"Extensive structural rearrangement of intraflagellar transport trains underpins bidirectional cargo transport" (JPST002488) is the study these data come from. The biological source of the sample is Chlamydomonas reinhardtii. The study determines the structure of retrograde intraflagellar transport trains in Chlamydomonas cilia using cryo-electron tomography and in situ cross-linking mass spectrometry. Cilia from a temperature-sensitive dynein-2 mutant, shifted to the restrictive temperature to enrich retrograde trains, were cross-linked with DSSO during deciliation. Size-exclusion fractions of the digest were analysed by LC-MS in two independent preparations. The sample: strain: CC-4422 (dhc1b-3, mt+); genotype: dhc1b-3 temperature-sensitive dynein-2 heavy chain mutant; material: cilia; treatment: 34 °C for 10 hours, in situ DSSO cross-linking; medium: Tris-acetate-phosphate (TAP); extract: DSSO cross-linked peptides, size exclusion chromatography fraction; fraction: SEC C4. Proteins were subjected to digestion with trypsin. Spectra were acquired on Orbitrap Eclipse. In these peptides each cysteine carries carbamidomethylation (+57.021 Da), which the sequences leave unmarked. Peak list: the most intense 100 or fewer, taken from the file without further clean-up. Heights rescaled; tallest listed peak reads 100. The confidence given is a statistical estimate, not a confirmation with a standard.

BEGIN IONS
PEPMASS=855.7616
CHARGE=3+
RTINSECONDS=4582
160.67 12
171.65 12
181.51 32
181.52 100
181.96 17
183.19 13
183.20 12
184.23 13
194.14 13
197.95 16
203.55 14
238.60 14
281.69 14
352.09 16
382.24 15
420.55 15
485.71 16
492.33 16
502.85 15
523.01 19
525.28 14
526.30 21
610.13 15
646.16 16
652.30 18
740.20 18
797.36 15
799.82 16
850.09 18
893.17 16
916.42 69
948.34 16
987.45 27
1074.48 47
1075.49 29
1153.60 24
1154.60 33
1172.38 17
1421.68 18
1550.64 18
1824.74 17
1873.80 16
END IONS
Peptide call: VPLQWSVGATGGPLQSAYTDTFGGR (0.60); other (0.40)
Fragment annotation: y9-NH3²⁺ at 485.71, int. PLQW at 525.28, y6 at 652.30, p-NH3³⁺ at 850.09, y8 at 916.42, y9 at 987.45, y10 at 1074.48, y10 M+1 at 1075.49, b12 at 1153.60, b12 M+1 at 1154.60